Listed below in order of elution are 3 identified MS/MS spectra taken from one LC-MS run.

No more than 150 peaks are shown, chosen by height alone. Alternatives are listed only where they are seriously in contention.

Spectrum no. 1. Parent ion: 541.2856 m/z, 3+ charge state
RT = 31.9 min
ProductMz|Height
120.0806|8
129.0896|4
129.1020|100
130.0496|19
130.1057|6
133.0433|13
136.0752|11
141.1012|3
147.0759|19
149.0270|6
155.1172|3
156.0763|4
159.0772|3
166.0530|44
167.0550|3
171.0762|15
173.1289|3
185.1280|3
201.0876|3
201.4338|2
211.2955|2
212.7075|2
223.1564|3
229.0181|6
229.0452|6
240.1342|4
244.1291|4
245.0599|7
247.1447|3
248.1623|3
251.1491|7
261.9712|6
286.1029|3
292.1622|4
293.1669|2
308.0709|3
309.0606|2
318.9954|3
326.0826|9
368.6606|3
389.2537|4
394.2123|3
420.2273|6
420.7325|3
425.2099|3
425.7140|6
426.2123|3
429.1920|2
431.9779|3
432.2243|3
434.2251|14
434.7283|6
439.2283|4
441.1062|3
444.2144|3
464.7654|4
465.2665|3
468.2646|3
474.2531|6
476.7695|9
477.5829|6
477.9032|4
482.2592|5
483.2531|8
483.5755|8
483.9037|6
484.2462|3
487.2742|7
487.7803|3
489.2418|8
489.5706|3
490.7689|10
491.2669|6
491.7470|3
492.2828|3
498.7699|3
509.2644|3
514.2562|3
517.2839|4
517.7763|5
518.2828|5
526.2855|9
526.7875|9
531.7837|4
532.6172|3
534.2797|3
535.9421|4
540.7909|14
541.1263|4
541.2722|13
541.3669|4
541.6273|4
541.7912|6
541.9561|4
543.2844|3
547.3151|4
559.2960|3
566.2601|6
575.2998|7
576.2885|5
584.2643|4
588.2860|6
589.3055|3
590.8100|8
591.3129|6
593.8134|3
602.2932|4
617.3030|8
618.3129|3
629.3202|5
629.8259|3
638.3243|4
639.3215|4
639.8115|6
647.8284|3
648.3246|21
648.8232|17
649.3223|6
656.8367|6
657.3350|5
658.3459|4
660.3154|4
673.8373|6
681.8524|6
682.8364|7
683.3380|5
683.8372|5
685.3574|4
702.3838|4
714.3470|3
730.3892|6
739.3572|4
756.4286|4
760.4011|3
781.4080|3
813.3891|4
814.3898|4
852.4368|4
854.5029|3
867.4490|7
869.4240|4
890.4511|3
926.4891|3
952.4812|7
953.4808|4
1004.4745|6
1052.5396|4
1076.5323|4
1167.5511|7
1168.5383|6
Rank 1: KFIKDADEEKASLQ (90%)
Formula: C71H116N18O25; Share of listed intensity explained: 10%; Organism: Homo sapiens
Annotation: 147.0759: y1 | 130.0496: y1-NH3 | 120.0806: imm(F) | 617.3030: y11^2 | 673.8373: y12^2 | 681.8524: b12^2 | 474.2531: b8^2 | 629.3202: b11-H2O^2 | 638.3243: b11^2 | 389.2537: b3 | 1076.5323: b9 | 593.8134: b10-H2O^2 | 629.8259: b11-H2O^2 isotope

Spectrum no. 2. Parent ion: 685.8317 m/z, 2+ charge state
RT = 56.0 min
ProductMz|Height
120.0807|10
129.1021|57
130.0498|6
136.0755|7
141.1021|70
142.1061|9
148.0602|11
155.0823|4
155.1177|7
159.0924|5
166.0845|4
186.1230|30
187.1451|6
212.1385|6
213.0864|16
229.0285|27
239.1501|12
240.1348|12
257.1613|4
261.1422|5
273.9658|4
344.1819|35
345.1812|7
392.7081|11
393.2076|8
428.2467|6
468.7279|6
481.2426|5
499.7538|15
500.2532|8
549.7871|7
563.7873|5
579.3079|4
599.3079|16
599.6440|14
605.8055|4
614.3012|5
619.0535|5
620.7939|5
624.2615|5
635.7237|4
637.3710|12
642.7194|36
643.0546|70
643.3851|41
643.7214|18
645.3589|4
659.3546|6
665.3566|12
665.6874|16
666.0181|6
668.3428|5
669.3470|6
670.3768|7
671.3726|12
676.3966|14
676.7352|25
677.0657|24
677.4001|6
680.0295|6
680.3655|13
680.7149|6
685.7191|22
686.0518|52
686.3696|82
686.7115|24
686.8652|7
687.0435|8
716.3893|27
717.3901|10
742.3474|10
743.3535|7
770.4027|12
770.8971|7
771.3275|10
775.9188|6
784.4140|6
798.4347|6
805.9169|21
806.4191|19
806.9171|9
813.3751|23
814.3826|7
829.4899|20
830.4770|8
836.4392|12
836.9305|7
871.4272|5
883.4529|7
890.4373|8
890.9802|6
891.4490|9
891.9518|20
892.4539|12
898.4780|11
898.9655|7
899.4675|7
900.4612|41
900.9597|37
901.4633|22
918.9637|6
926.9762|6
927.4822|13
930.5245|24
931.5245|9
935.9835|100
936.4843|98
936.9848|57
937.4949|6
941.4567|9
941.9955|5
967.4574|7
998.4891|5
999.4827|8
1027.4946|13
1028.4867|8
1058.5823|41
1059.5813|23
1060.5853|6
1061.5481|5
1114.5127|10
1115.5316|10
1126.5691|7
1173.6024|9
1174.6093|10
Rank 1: KQFEDELHPDL (90%)
Formula: C61H91N15O21; Share of listed intensity explained: 6%; Organism: Homo sapiens
Annotation: 344.1819: y3 | 1027.4946: b8 | 239.1501: b2-H2O | 240.1348: b2-NH3 | 1114.5127: y9 | 120.0807: imm(F) | 890.4373: b7 | 967.4574: y8 | 481.2426: y4 | 257.1613: b2

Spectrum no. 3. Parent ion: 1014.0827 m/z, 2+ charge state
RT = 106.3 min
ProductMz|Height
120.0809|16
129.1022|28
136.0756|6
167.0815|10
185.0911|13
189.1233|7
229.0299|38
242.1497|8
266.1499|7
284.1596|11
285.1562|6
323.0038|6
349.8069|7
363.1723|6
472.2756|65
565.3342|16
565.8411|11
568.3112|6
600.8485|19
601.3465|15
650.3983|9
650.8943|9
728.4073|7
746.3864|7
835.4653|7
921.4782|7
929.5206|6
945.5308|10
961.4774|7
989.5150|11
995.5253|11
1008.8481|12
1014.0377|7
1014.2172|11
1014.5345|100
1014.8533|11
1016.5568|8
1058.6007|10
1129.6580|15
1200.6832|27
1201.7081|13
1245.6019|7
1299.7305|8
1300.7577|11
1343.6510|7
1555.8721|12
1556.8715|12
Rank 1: KLVQIEYALAAVAGGAPSVGI (90%)
Formula: C93H155N23O27; Share of listed intensity explained: 42%; Organism: Homo sapiens
Annotation: 472.2756: y5 | 1200.6832: b11 | 600.8485: b11^2 | 565.3342: b10^2 | 1129.6580: b10 | 601.3465: b11^2 isotope | 1555.8721: b16 | 1556.8715: b16 isotope | 284.1596: int(PSV) | 565.8411: b10^2 isotope | 1058.6007: b9 | 945.5308: b8 | 650.8943: b12^2 isotope | 650.3983: b12^2 | 242.1497: int(AAV) | 189.1233: y2 | 728.4073: y9 | 266.1499: int(PSV-H2O) | 285.1562: int(VAGG) | 136.0756: imm(Y)

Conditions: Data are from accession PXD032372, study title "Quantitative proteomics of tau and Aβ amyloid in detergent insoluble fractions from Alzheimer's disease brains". Sample species: Homo sapiens. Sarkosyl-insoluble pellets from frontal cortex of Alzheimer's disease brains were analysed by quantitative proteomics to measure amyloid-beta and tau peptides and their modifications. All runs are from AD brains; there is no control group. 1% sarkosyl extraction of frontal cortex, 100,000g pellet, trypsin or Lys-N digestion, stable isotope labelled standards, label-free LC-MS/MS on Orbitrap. Proteolysis: Lys-N. Precursors were fragmented using HCD; instrument: Orbitrap Eclipse.